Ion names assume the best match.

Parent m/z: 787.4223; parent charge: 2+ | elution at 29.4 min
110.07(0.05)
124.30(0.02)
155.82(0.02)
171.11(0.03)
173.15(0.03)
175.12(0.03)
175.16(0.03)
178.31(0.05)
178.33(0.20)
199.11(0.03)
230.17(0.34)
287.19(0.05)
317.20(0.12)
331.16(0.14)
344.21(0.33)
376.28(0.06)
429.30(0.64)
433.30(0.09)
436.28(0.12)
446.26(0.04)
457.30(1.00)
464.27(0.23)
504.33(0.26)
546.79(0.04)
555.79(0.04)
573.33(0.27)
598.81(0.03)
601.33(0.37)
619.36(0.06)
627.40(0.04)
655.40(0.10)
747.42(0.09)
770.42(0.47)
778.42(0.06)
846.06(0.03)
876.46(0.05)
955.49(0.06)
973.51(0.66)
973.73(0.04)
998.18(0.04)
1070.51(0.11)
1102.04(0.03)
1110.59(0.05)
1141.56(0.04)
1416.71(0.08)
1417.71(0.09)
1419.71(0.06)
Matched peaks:
973.51 → y(7)
601.33 → b(3)
230.17 → intact tag
573.33 → a(3)
504.33 → y(3)
464.27 → b(2)
436.28 → a(2)
317.20 → b(1)
1070.51 → b(7)
747.42 → y(5)
433.30 → y(2)
955.49 → b(6)
778.42 → precursor-H2O 2+
619.36 → y(4)
376.28 → y(1)
110.07 → immonium H
1110.59 → y(8)
876.46 → y(6)
546.79 → y(8)-H2O 2+
1141.56 → b(8)
555.79 → y(8) 2+
446.26 → b(2)-H2O
Proposed peptide: [TMT6plex]-SFHPEQDAGK[TMT6plex] (99%)
PTMs: a TMT 6/10/11-plex tag on the N-terminus and a TMT 6/10/11-plex tag on K10
Elemental formula: C64[13C]8H110N16[15N]2O21
Monoisotopic mass: 1572.8302 Da
Precursor mass error: -0.1 ppm
Matched intensity: 47%
Backbone bonds with an ion: 9 of 9
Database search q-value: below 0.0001
Measured neutral mass: 1572.830 Da
Residues whose order the peaks leave open: none

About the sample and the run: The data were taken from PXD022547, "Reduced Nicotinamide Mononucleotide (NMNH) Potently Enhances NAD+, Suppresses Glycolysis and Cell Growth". The sample was obtained from Homo sapiens. The sample: material: cultured cells. The sample was digested using trypsin. Instrument = Orbitrap Fusion Lumos; fragmentation = HCD.